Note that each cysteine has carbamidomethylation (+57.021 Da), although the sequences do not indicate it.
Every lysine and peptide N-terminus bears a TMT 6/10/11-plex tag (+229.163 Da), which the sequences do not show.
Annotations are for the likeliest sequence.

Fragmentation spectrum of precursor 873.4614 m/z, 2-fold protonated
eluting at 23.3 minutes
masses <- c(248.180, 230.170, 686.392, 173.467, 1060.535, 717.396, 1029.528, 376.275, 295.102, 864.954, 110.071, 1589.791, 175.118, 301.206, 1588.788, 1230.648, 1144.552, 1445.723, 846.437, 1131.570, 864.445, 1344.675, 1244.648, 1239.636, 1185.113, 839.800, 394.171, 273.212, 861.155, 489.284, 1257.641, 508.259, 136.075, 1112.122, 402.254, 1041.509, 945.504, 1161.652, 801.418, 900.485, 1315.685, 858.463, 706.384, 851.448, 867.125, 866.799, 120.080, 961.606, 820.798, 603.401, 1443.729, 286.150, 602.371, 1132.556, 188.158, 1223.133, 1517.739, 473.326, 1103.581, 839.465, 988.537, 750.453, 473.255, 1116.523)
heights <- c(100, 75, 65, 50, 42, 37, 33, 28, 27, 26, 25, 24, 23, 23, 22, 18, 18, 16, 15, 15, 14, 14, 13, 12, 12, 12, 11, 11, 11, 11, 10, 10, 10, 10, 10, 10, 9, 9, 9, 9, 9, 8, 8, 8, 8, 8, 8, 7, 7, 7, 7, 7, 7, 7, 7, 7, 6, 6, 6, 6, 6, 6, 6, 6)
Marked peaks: y1 (175.118), intact tag (230.170), a1 (273.212), y2-NH3 (286.150), b1 (301.206), b2 (402.254), b3 (489.284), b4 (602.371), y6 (686.392), b5 (717.396), y7 (801.418), b6 (846.437), precursor-NH3²⁺ (864.954), y8 (900.485), b7 (945.504), y9 (1029.528), b8 (1060.535), a9 (1103.581), b9 (1131.570), y10 (1144.552), y11-H2O (1239.636), b10 (1244.648), y11 (1257.641), b11 (1315.685), y12 (1344.675), y13 (1445.723)
First choice: ATSLDEVN[Deamidated]ALAQQR
Conf.: 0.99
Modified residues: deamidation on N8
Calculated mass: 1744.9158 Da
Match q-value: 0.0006
Protein: Acireductone dioxygenase (ADI1, G0S532)
Residues whose order the peaks leave open: none

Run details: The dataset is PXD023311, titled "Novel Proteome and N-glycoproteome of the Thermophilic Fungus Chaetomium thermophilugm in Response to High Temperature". Species: Thermochaetoides thermophila. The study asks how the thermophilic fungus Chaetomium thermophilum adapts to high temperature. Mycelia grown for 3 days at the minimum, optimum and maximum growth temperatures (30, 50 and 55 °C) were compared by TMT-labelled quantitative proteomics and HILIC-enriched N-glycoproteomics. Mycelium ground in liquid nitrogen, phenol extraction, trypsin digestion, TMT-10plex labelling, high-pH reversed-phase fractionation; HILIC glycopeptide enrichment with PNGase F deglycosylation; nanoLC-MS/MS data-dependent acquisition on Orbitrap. Sample conditions: strain: CGMCC 3.17990; material: mycelium; medium: CCM medium; time: 3 days growth; temperature: 30, 50 and 55 °C mixed in one TMT set; fraction: 7. Proteolysis: trypsin. Instrument = Q Exactive Plus; fragmentation = HCD.